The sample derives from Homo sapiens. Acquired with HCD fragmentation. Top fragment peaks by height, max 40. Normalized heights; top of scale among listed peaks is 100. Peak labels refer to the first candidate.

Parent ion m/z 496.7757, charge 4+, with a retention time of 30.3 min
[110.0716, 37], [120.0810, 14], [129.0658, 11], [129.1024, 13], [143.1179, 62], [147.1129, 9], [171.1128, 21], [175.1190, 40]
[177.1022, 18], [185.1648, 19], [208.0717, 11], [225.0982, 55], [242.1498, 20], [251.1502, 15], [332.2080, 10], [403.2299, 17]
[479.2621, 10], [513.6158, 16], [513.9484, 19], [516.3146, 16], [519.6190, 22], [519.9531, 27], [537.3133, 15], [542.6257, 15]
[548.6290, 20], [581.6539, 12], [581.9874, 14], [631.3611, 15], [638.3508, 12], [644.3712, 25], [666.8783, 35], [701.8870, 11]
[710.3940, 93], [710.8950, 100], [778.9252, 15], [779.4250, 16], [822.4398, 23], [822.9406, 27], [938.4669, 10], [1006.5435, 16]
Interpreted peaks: 175.1190 [y1], 403.2299 [y3], 516.3146 [y4], 644.3712 [y6], 1006.5435 [y9], 631.3611 [y11++], 666.8783 [y12++], 710.3940 [y13++], 778.9252 [y14++], 519.6190 [y14+++], 548.6290 [y15+++], 581.6539 [y16+++], 638.3508 [y18+++], 129.0658 [b2], 242.1498 [b3], 822.4398 [b9], 701.8870 [y13-NH3++], 143.1179 [GL-CO internal], 171.1128 [GL internal], 225.0982 [SH internal], 110.0716 [imm. H], 519.9531 [y14+++ iso1], 581.9874 [y16+++ iso1], 710.8950 [y13++ iso1], 779.4250 [y14++ iso1]
Best match: AGLVSHSAVRPHQGALVER - confident, 99%
Molecular formula: C85H142N30O25; Precursor mass error: -1.3 ppm; Matched intensity: 77%; Backbone bonds with an ion: 14 of 18; Source protein: Transmembrane protease serine 5 (TMPRSS5, Q9H3S3); Residues: 275-293; Measured neutral mass: 1983.074 Da